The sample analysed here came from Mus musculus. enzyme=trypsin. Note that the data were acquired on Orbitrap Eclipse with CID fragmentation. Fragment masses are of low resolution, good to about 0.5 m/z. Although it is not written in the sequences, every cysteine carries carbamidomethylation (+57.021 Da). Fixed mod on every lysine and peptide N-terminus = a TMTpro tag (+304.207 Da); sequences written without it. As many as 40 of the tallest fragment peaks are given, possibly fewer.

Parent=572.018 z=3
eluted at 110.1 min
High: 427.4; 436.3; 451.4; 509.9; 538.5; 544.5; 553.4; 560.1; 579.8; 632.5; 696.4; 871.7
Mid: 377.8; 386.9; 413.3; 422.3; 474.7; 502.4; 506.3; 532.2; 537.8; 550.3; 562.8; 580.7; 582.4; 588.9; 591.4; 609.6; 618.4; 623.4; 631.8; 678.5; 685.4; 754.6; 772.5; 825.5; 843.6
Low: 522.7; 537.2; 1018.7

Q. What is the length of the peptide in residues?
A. Residues: 11.

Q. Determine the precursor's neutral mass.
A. Using (m/z − 1.00728) × 3, the mass is 1713.032 Da.

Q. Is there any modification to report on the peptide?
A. Negative.

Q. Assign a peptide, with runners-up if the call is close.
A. LGPLSVFSASK [high, 99%]

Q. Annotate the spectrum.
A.
b5-H2O++: 377.8
b5++: 386.9
y5-H2O++: 413.3
y5++: 422.3
b6-H2O++: 427.4
b6++: 436.3
y1: 451.4
b7++: 509.9
y2: 538.5
a3 or b8-H2O++: 544.5
b8++: 553.4
b9-H2O++: 579.8
b9++: 588.9
y3-H2O: 591.4
y3: 609.6
b10-H2O++: 623.4
b10++: 632.5
y4-H2O: 678.5
b4: 685.4
y4: 696.4
b5-H2O: 754.6
b5: 772.5
y5: 843.6
b6: 871.7
b7: 1018.7

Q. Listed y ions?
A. y1, y2, y3, y4 and y5.

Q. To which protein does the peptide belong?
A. Rhophilin-2 (Rhpn2, Q8BWR8), residues 499 to 509.

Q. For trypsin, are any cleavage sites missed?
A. It has none.

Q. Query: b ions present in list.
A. b4, b5, b6, b7, b8, b9 and b10.